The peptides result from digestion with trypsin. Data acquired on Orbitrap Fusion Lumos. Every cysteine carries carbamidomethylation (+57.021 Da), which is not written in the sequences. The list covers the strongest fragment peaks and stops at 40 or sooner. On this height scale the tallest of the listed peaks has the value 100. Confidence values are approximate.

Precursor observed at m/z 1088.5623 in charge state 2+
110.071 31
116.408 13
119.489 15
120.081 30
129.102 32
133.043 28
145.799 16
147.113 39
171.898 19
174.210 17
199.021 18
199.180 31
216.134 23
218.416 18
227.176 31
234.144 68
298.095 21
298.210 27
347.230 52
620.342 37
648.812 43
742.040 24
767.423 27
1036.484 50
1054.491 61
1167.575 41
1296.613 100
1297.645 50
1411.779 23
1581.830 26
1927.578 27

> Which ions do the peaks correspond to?
imm. H at 110.071, imm. F at 120.081, y1-H2O at 129.102, imm. C(cam) at 133.043, y1 at 147.113, a2 at 199.180, y2-H2O at 216.134, b2 at 227.176, y2 at 234.144, int. CH at 298.095, b3 at 298.210, y3 at 347.230, y5 at 620.342, b12^2 at 648.812, y6 at 767.423, b10-H2O at 1036.484, b10 at 1054.491, b11 at 1167.575, b12 at 1296.613, y14 at 1581.830

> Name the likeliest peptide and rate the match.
{"ILACHGTDSVLELFCILSK": "almost certain, 99%"}